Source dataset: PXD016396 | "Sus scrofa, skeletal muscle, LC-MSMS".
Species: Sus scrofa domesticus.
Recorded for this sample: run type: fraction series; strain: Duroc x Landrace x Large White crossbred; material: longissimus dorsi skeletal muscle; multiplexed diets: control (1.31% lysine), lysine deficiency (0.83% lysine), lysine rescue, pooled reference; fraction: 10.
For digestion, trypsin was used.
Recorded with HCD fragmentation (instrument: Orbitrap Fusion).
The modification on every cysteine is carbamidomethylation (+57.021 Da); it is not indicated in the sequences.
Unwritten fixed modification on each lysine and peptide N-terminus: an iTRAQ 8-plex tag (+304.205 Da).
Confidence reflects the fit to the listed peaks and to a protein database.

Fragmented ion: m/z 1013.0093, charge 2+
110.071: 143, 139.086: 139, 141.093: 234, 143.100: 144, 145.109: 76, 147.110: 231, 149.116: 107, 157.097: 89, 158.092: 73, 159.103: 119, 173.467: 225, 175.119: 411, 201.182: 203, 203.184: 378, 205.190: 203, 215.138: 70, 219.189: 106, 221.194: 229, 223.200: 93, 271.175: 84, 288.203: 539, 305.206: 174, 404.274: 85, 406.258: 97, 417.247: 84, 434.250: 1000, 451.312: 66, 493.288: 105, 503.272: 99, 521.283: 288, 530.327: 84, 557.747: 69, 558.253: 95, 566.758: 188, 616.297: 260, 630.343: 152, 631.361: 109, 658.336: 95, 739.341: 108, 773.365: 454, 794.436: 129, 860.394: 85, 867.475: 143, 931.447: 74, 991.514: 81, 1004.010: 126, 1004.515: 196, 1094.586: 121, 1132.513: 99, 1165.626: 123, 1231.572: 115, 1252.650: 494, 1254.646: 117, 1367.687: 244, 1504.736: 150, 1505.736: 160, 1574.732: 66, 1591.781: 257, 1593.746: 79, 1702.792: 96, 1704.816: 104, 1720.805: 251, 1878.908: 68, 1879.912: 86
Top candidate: ESHDSASNVYTLELR [99%]
PTMs: only the fixed ones
Formula: C79[13C]7H137N24[15N]O31
Calculated monoisotopic mass: 2024.0118 Da
Error: -3.8 ppm
Explained intensity: 66%
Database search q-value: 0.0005
Precursor neutral mass: 2024.004 Da
Order not fixed by the main ion series: S7-N8, Y10-T11
Peak labels: 110.071 [Imm-H]; 158.092 [y1-NH3]; 175.119 [y1]; 215.138 [int(TL)]; 271.175 [y2-NH3]; 288.203 [y2]; 406.258 [a1]; 417.247 [y3]; 434.250 [b1]; 493.288 [a2]; 503.272 [b2-H2O]; 521.283 [b2]; 530.327 [y4]; 557.747 [b8-H2O++]; 558.253 [b8-NH3++]; 566.758 [b8++]; 616.297 [b9++]; 630.343 [a3]; 658.336 [b3]; 739.341 [b11-H2O++]; 773.365 [b4]; 794.436 [y6]; 860.394 [b5]; 931.447 [b6]; 1004.010 [parent-H2O++]; 1004.515 [parent-NH3++]; 1094.586 [y9]; 1132.513 [b8]; 1165.626 [y10]; 1231.572 [b9]; 1252.650 [y11]; 1367.687 [y12]; 1504.736 [y13]; 1505.736 [y13 M+1]; 1574.732 [y14-NH3]; 1591.781 [y14]; 1720.805 [b13-NH3]